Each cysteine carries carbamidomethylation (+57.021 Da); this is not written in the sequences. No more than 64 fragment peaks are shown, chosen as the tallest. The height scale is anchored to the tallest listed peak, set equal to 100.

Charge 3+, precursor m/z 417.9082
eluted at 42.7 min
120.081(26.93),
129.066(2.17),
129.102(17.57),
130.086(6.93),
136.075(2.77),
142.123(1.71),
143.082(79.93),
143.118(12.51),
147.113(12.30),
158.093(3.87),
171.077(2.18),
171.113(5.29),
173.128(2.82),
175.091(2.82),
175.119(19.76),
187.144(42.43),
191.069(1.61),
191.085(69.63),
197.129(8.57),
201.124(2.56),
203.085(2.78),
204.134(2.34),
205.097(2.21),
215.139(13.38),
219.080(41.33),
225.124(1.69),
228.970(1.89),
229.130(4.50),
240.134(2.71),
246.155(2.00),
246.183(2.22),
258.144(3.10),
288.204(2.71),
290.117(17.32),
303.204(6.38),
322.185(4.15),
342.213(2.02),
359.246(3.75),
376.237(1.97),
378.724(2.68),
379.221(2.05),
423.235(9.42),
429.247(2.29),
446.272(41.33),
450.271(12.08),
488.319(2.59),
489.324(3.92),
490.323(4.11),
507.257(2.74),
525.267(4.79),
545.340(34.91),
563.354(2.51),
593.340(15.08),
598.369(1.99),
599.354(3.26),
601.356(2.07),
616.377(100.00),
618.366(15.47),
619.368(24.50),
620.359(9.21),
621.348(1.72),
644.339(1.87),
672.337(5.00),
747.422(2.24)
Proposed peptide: QGVKEFIFGVK
Estimated probability: 90%
PTMs: none
Calculated monoisotopic mass: 1250.7023 Da
Precursor error: +0.4 ppm
Share of listed intensity explained: 13%
Peaks accounted for: 120.081: immonium F | 129.102: y1-18 | 130.086: y1-17 | 147.113: y1 | 158.093: a2 | 246.183: y2 | 303.204: y3 | 450.271: y4 | 525.267: b5-17 | 563.354: y5 | 672.337: b6-17

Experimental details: Recorded for this sample: organism: Metallosphaera javensis; material: whole cells; treatment: none (host monoculture). The protease here was trypsin. The mass spectrometer used was Orbitrap Exploris 480, with HCD as the fragmentation method.